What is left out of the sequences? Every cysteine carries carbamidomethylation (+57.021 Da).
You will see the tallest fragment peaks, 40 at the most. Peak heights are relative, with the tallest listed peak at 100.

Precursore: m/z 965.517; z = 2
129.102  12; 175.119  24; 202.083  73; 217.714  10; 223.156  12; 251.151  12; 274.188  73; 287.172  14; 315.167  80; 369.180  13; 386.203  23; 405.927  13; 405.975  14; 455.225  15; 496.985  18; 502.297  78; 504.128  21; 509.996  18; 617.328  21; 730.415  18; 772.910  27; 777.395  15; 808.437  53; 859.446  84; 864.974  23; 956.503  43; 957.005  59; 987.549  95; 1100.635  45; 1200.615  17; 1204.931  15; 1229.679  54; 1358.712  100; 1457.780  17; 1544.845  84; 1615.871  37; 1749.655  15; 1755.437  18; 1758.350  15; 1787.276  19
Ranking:
- SNLASVEELKEIDVEVR (prob. 0.99)
Molecular formula: C82H140N22O31
Calculated mass: 1929.0055 Da
Share of listed intensity explained: 84%
Bonds covered: 14 of 16
Peaks accounted for:
129.102  12 = none; 175.119  24 = y1; 202.083  73 = b2; 217.714  10 = none; 223.156  12 = none; 251.151  12 = none; 274.188  73 = y2; 287.172  14 = a3; 315.167  80 = b3; 369.180  13 = b4-NH3; 386.203  23 = b4; 405.927  13 = none; 405.975  14 = none; 455.225  15 = b5-H2O; 496.985  18 = none; 502.297  78 = y4; 504.128  21 = none; 509.996  18 = none; 617.328  21 = y5; 730.415  18 = y6; 772.910  27 = y13++; 777.395  15 = none; 808.437  53 = y14++; 859.446  84 = y7; 864.974  23 = y15++; 956.503  43 = parent-H2O++; 957.005  59 = parent-NH3++; 987.549  95 = y8; 1100.635  45 = y9; 1200.615  17 = b11; 1204.931  15 = none; 1229.679  54 = y10; 1358.712  100 = y11; 1457.780  17 = y12; 1544.845  84 = y13; 1615.871  37 = y14; 1749.655  15 = none; 1755.437  18 = none; 1758.350  15 = none; 1787.276  19 = none

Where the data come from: The material is from Homo sapiens. For these spectra the fragmentation method was HCD.